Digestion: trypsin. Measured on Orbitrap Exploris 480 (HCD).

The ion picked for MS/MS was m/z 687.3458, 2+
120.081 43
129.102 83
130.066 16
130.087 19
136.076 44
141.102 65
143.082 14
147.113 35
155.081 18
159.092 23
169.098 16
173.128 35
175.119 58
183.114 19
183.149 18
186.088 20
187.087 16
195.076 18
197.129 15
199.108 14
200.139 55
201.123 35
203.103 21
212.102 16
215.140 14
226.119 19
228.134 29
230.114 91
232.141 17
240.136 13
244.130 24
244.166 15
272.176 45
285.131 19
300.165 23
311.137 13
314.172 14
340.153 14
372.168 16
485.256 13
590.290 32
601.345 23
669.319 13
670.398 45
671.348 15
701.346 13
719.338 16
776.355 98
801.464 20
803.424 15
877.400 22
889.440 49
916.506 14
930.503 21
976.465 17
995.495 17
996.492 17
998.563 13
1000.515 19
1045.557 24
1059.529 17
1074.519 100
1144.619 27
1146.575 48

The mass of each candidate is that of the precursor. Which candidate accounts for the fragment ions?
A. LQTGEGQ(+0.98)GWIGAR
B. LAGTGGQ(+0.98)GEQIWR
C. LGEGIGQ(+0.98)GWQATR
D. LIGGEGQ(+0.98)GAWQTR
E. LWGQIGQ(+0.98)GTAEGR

LWGQIGQ(+0.98)GTAEGR, choice E.

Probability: 0.99
Fragment matches: 159.092 (imm. W), 175.119 (y(1)), 212.102 (int(GTA-H2O)), 230.114 (int(GTA)), 232.141 (y(2)), 272.176 (a(2)), 372.168 (int(WGQ)), 485.256 (b(4)), 590.290 (y(6)), 719.338 (y(7)), 776.355 (y(8)), 889.440 (y(9)), 995.495 (b(10)-H2O), 996.492 (b(10)-H2O iso1), 1074.519 (y(11))